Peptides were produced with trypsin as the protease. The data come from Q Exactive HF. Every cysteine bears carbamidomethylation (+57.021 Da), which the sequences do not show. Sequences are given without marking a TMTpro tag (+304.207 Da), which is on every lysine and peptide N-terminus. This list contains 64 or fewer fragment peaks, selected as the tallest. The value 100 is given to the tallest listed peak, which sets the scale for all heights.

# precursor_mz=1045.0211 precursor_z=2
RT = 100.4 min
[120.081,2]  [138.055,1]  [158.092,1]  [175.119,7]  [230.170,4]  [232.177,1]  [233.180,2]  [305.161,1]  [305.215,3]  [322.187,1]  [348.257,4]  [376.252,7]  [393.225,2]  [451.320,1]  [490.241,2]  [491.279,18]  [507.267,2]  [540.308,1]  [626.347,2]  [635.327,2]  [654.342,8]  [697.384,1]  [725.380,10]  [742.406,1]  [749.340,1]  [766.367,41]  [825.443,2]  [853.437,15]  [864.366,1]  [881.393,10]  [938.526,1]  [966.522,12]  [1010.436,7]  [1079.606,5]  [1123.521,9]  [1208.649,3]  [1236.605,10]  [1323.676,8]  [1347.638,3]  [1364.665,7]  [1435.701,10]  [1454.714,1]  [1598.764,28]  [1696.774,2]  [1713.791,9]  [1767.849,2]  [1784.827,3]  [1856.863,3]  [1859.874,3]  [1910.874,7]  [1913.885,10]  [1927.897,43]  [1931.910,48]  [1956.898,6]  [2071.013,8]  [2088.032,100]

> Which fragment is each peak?
120.081 imm F
158.092 y1-NH3
175.119 y1
305.161 y2-NH3
305.215 intact tag
322.187 y2
348.257 a1
376.252 b1
393.225 y3
490.241 y4-NH3
491.279 b2
507.267 y4
626.347 a3
635.327 y5
654.342 b3
697.384 a4
725.380 b4
749.340 y6-NH3
766.367 y6
825.443 a5
853.437 b5
864.366 y7-NH3
881.393 y7
938.526 a6
966.522 b6
1010.436 y8
1079.606 b7
1123.521 y9
1208.649 b8
1236.605 y10
1323.676 b9
1347.638 y11-NH3
1364.665 y11
1435.701 y12
1454.714 b10
1598.764 y13
1696.774 y14-NH3
1713.791 y14
1767.849 b13

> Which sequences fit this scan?
ADYAQLLEDMQNAFR
Match confidence: 99%